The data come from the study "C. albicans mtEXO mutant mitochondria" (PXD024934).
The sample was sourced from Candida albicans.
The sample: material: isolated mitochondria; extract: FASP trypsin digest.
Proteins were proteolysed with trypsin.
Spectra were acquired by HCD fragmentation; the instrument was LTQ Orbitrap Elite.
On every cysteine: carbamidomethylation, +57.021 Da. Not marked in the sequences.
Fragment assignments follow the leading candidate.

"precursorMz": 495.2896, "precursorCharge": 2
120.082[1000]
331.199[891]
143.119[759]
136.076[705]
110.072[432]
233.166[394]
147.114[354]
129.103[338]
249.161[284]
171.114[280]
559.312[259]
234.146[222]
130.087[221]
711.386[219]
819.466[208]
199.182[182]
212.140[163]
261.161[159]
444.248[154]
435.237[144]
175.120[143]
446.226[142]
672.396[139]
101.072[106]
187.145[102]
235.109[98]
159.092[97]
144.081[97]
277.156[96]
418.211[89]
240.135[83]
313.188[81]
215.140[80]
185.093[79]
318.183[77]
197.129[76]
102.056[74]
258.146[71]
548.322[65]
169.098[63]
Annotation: imm F (120.082) | y1-H2O+ (129.103) | y1-NH3+ (130.087) | a2+ (143.119) | y1+ (147.114) | b2+ (171.114) | int PS (185.093) | int FI-CO (233.166) | y2+ (234.146) | int FI (261.161) | y3-H2O+ (313.188) | b3+ (318.183) | y3+ (331.199) | y4+ (446.226) | y5+ (559.312) | y6+ (672.396) | y7+ (819.466)
ID: AVFIIDPSK
P(correct): 99%
PTMs: none; Calculated monoisotopic mass: 988.5593 Da; Precursor error: +5.4 ppm; Explained intensity: 61%; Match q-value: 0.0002; Residues whose order the peaks leave open: A1-V2